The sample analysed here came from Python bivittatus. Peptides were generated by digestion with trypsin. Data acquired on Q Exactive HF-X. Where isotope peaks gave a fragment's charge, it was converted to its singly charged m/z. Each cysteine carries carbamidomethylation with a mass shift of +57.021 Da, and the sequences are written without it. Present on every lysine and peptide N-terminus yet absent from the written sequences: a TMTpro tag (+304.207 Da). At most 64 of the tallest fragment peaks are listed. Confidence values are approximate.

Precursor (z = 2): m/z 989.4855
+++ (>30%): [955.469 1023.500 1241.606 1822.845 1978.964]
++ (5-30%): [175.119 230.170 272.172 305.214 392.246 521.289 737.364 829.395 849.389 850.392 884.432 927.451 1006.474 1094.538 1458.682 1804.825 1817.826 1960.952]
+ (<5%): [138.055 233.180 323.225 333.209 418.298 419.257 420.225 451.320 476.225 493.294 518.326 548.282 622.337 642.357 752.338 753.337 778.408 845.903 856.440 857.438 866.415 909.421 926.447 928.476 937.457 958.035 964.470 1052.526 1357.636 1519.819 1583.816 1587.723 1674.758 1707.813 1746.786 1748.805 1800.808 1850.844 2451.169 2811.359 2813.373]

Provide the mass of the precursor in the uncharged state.
Neutral mass: 1976.956 Da; formula: (m/z − 1.00728) × 2.

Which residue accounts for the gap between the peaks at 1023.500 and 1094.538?
Subtraction gives 71.038, which matches the residue mass of alanine (A) (71.037).

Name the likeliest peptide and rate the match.
SETDFAPPPGAQWDR - 0.99

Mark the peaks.
  1023.50 y9
  955.47 b6
  1241.61 y11
  737.36 b4
  884.43 b5
  175.12 y1
  1094.54 y10
  1006.47 y9-NH3
  392.25 b1
  521.29 b2
  829.40 y7
  305.21 cleaved tag
  926.45 y8
  909.42 y8-NH3
  866.42 b5-H2O
  1052.53 b7
  622.34 b3
  937.46 b6-H2O
  493.29 a2
  548.28 internal-PPPGAQ
  856.44 a5
  420.23 internal-PPPGA
  476.23 y3

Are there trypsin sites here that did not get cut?
No site was missed.